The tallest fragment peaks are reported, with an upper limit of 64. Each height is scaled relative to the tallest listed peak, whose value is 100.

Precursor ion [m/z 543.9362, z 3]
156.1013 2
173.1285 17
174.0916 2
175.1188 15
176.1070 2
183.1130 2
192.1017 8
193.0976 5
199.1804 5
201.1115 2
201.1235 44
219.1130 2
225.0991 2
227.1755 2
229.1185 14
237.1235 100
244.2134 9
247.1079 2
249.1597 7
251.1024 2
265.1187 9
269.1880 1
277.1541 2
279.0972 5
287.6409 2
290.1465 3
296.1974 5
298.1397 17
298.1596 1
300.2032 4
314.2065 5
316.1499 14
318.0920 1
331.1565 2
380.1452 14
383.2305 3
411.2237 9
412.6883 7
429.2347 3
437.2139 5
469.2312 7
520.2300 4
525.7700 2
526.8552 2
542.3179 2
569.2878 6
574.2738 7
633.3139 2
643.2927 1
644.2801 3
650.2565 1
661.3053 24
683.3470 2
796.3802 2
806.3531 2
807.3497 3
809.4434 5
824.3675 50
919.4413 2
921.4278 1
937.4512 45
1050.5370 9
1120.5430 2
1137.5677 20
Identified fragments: 173.1285 int(IS-CO) | 175.1188 y1 | 183.1130 int(IS-H2O) | 199.1804 int(II-CO) | 201.1235 int(IS) | 219.1130 y3(2+) | 225.0991 int(SH) | 227.1755 int(II) | 229.1185 int(DI) | 237.1235 a2 | 247.1079 b2-H2O | 249.1597 int(IY-CO) | 251.1024 int(YS) | 265.1187 b2 | 277.1541 int(IY) | 279.0972 int(YD) | 287.6409 y4(2+) | 290.1465 y2 | 296.1974 int(ISI-H2O) | 298.1397 int(DIS-H2O) | 314.2065 int(ISI) | 316.1499 int(DIS) | 331.1565 y5(2+) | 380.1452 b3 | 412.6883 y6(2+) | 429.2347 int(DISI) | 437.2139 y3 | 469.2312 y7(2+) | 525.7700 y8(2+) | 569.2878 y9(2+) | 574.2738 y4 | 643.2927 y5-H2O | 644.2801 y5-NH3 | 661.3053 y5 | 683.3470 y11(2+) | 806.3531 y6-H2O | 807.3497 y6-NH3 | 824.3675 y6 | 919.4413 y7-H2O | 937.4512 y7 | 1050.5370 y8 | 1120.5430 y9-NH3 | 1137.5677 y9
Sequence: TYDISIIYSHFDR - 0.99
Modified residues: none; Elemental formula: C75H108N18O23; Calculated monoisotopic mass: 1628.7835 Da; Mass error: +2.0 ppm; Intensity explained: 88%; Bonds covered: 11 of 12; Source protein: Autophagocytosis protein, putative (EHI_194330, C4LZU7); Location: 156-168; Neutral mass: 1628.787 Da; Order not shown by the fragments: T1-Y2

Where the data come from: The sample was taken from Entamoeba histolytica HM-1:IMSS. Conditions of this sample: strain: HM-1:IMSS; material: trophozoites; genotype: empty vector (pEhEx-HA mock); treatment: DSP crosslinking; medium: BIS medium; extract: anti-HA co-immunoprecipitation eluate. Digestion enzyme: trypsin. Acquisition instrument: Orbitrap Fusion Lumos.